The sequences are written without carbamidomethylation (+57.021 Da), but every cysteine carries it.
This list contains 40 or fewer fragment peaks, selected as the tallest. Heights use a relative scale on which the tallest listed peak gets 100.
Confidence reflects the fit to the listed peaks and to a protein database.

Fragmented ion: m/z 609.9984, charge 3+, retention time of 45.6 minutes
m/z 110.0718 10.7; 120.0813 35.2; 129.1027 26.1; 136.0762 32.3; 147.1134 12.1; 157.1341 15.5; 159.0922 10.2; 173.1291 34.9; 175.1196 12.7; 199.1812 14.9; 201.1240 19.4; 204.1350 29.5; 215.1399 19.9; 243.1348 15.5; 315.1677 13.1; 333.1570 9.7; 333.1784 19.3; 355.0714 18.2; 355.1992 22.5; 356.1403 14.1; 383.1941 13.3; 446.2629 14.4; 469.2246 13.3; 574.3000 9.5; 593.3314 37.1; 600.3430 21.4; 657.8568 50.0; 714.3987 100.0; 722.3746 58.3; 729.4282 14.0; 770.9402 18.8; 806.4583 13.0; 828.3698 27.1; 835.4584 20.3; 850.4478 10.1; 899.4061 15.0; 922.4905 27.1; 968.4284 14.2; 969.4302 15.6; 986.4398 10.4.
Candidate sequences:
#1 ESAILDAEAEKQAAILR: 90%
Elemental formula: C78H134N22O28 | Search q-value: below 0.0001 | Order not shown by the fragments: E1-S2, A7-L16
Peak assignments: y1 at 175.12, b4-H2O at 383.19, y11 2+ at 600.34, y12 2+ at 657.86, y13 2+ at 714.40, y14 2+ at 770.94, y15 2+ at 806.46

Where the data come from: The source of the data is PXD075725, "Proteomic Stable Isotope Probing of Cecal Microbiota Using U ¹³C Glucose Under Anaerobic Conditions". Sample conditions: organism: mouse cecal microbiota; treatment: 100% U-13C glucose labelling; medium: deoxygenated M9 medium with 0.3 g/L sodium thioglycolate; setting: anaerobic incubation. The protease used was trypsin. Acquisition: HCD on Orbitrap Fusion Lumos.